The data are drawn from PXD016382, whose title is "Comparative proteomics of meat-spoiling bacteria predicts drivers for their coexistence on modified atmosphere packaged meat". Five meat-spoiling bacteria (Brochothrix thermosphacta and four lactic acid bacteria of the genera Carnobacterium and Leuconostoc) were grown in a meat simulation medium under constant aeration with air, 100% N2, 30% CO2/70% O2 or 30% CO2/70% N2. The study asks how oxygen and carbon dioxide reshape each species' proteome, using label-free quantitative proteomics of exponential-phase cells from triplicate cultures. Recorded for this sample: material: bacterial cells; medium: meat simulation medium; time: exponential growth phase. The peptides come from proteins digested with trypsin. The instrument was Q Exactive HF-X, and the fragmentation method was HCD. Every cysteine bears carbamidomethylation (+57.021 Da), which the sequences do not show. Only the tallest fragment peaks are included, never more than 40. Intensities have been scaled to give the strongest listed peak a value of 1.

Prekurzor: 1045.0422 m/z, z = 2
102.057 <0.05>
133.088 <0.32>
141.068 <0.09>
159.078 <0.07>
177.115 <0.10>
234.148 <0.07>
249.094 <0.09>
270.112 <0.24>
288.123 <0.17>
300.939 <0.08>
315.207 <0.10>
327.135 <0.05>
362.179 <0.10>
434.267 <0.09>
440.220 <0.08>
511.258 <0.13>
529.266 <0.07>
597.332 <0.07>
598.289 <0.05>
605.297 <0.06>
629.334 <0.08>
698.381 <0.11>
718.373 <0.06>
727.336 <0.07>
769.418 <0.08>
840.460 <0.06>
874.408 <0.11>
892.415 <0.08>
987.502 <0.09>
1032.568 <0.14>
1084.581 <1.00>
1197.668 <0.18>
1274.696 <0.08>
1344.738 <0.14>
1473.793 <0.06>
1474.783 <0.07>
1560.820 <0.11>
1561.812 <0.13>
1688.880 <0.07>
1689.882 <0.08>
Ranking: {"GTELGASEFIPFAATYSISK": "99%"}
Chemical formula: C96H145N21O31 | Calculated monoisotopic mass: 2088.0415 Da | Backbone bonds with an ion: 14 of 19 | Order taken from the database: G1-T2, G5-A6, P11-F12, S17-I18, S19-K20
Ions assigned:
| m/z | ion |
|---|---|
| 102.06 | imm. E |
| 141.07 | b2-H2O |
| 159.08 | b2 |
| 234.15 | y2 |
| 270.11 | b3-H2O |
| 288.12 | b3 |
| 434.27 | y4 |
| 440.22 | b5-H2O |
| 511.26 | b6-H2O |
| 529.27 | b6 |
| 597.33 | y5 |
| 598.29 | b7-H2O |
| 698.38 | y6 |
| 727.34 | b8-H2O |
| 769.42 | y7 |
| 840.46 | y8 |
| 874.41 | b9-H2O |
| 892.42 | b9 |
| 1084.58 | y10 |
| 1197.67 | y11 |
| 1344.74 | y12 |
| 1473.79 | y13 |
| 1560.82 | y14 |
| 1561.81 | y14 M+1 |
| 1688.88 | y16 |
| 1689.88 | y16 M+1 |